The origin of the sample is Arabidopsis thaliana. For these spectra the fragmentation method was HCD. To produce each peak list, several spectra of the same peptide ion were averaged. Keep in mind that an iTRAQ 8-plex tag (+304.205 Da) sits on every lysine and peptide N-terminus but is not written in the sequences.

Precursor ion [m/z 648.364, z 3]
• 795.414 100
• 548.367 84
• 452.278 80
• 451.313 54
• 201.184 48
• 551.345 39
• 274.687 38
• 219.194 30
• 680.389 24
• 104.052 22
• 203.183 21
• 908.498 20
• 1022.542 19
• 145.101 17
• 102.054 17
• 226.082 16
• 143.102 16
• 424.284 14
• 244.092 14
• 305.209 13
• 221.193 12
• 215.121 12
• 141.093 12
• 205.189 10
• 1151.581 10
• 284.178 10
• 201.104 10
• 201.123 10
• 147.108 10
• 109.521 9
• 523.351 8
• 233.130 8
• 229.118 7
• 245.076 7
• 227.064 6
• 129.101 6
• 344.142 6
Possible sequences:
1. FVEDLNEMLPK, probability 0.99
Mods: only the fixed ones
Formula: C74[13C]14H143N19[15N]2O25S
Intensity explained: 73%
Protein: Formate dehydrogenase, chloroplastic/mitochondrial (FDH1, Q9S7E4)
Residues: 243-253
Species: Arabidopsis thaliana
Residues the ladder does not order: M8-L9
Peak identities:
* 102.054 = E immonium
* 104.052 = M immonium
* 201.123 = int. VE-CO
* 226.082 = int. NE-H2O
* 227.064 = int. ED-H2O
* 229.118 = int. VE
* 244.092 = int. NE
* 245.076 = int. ED
* 274.687 = y2(2+)
* 305.209 = intact tag
* 344.142 = int. VED
* 424.284 = a1
* 451.313 = y1
* 452.278 = b1
* 523.351 = a2
* 548.367 = y2
* 551.345 = b2
* 680.389 = b3
* 795.414 = b4
* 908.498 = b5
* 1022.542 = b6
* 1151.581 = b7